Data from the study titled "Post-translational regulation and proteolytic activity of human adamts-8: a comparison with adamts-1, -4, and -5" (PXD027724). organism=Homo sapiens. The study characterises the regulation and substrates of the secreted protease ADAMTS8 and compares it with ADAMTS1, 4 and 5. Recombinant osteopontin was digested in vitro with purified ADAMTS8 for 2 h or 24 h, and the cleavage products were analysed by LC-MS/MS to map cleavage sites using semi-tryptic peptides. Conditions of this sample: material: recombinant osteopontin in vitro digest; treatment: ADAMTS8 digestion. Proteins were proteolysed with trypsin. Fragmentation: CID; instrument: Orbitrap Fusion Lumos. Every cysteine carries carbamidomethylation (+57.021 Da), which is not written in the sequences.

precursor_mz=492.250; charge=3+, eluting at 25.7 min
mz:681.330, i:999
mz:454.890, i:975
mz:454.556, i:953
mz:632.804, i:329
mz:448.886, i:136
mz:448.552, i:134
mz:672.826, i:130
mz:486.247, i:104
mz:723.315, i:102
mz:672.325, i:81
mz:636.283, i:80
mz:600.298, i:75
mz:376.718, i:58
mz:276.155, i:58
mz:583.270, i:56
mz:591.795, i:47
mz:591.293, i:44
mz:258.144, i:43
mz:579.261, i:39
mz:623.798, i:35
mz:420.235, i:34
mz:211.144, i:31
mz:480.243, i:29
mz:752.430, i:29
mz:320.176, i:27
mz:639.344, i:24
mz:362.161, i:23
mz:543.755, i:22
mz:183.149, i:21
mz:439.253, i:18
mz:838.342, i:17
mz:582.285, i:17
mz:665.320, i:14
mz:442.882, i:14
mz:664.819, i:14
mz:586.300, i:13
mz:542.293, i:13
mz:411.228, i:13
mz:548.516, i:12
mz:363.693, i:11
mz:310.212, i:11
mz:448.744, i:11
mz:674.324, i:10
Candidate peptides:
1) IPVKQADSGSSEEK: confident
Modified residues: none; Calculated mass: 1473.7311 Da; Matched intensity: 91%; Bond coverage: 9 of 13; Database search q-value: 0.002; Source protein: Osteopontin (SPP1, P10451); Residues: 17-30; Observed mass: 1473.728 Da; Residues the ladder does not order: K4-A6, S10-E12
Fragment ions: 681.330 -> y13++, 454.890 -> y13+++ isotope, 454.556 -> y13+++, 632.804 -> y12++, 672.826 -> y13-H2O++ isotope, 486.247 -> precursor-H2O+++, 723.315 -> y7, 672.325 -> y13-H2O++, 636.283 -> y6, 600.298 -> b12++, 376.718 -> b7++, 276.155 -> y2, 583.270 -> y11++, 591.795 -> b12-H2O++ isotope, 591.293 -> b12-H2O++, 258.144 -> y2-H2O, 579.261 -> y5, 623.798 -> y12-H2O++, 420.235 -> b8++, 211.144 -> b2, 752.430 -> b7, 639.344 -> internal PVKQAD, 362.161 -> y7++, 183.149 -> a2, 838.342 -> y8, 665.320 -> b13++ isotope, 664.819 -> b13++, 411.228 -> b8-H2O++, 310.212 -> b3, 448.744 -> b9++